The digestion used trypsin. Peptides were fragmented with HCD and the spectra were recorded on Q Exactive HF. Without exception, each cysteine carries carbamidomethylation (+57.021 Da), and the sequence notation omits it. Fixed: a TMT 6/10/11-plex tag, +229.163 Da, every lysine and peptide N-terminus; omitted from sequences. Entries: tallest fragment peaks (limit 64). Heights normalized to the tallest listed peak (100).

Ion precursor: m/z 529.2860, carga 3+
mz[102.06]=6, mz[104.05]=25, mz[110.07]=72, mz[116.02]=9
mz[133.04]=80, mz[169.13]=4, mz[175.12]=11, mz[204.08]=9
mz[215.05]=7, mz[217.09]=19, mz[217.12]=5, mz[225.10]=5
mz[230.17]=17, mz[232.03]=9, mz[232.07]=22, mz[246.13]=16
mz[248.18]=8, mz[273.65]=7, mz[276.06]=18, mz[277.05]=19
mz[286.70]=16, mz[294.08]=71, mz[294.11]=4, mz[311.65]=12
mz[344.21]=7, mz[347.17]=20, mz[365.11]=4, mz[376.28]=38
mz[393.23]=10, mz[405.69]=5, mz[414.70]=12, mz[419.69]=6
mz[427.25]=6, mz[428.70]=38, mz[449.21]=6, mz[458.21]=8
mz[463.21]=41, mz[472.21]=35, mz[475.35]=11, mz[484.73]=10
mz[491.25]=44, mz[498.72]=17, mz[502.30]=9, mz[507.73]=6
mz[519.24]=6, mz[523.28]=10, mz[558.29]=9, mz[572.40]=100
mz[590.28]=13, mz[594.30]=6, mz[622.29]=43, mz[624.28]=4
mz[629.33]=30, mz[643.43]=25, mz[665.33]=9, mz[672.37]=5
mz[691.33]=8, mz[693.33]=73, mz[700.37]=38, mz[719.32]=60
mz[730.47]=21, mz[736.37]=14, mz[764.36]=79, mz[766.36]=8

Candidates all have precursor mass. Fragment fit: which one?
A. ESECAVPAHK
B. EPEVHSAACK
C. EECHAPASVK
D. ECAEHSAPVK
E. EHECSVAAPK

Candidate D. Matched fragment ions of the b and y series: 1 for A, 1 for B, 4 for C, 12 for D and 1 for E.

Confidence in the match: 99%
Peak assignments:
102.06: imm E
110.07: imm H
133.04: imm C(cam)
204.08: internal CA-CO
225.10: internal HS
230.17: cleaved tag
232.07: internal CA
286.70: y3++
376.28: y1
419.69: b5-H2O++
428.70: b5++
463.21: b6-H2O++
472.21: b6++
475.35: y2
491.25: a2
498.72: b7-H2O++
507.73: b7++
519.24: b2
523.28: p-H2O+++
572.40: y3
590.28: b3
643.43: y4
691.33: a4
719.32: b4
730.47: y5